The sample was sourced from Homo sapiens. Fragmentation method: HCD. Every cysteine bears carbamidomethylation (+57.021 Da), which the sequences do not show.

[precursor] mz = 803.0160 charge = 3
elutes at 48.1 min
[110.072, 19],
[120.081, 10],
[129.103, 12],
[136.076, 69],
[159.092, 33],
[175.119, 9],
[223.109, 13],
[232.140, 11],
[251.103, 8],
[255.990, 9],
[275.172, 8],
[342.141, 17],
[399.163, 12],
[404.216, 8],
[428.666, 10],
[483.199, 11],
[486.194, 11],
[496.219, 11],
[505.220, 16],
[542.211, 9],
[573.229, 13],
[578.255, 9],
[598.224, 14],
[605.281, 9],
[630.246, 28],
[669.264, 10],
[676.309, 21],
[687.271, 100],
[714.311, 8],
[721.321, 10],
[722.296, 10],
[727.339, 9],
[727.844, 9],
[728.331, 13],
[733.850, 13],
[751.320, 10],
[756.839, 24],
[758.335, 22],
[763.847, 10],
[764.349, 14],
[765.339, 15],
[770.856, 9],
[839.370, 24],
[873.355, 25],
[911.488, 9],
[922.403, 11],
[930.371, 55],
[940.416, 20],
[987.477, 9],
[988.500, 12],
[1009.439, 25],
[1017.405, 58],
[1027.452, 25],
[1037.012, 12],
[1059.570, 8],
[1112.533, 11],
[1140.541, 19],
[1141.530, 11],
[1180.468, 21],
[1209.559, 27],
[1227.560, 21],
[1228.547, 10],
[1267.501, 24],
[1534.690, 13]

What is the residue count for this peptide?
A total of 22 residues.

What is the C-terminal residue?
Alanine (A).

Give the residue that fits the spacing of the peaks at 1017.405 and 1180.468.
Here the gap is 163.063, a match for tyrosine (Y) with its residue mass of 163.063.

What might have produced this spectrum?
  ERDQFYTSLSYSGWGGSSGHDA	high

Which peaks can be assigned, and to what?
687.271 is y8 | 136.076 is imm Y | 1017.405 is y11 | 930.371 is y10 | 159.092 is imm W | 630.246 is y7 | 1209.559 is b10-H2O | 1027.452 is b8 | 1009.439 is b8-H2O | 873.355 is y9 | 839.370 is b6 | 1267.501 is y13 | 1227.560 is b10 | 1180.468 is y12 | 676.309 is b5 | 940.416 is b7 | 1140.541 is b9 | 110.072 is imm H | 342.141 is y3 | 505.220 is b8-H2O²⁺ | 223.109 is internal SY-CO | 1534.690 is b13 | 573.229 is y6 | 399.163 is y4 | 486.194 is y5 | 922.403 is b7-H2O | 1112.533 is a9 | 120.081 is imm F | 669.264 is y8-H2O | 605.281 is b10-H2O²⁺ | 251.103 is internal SY

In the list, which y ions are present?
y3, y4, y5, y6, y7, y8, y9, y10, y11, y12 and y13.

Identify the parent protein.
ADP-ribosylhydrolase ARH1 (ADPRH, P54922), residues 253 to 274.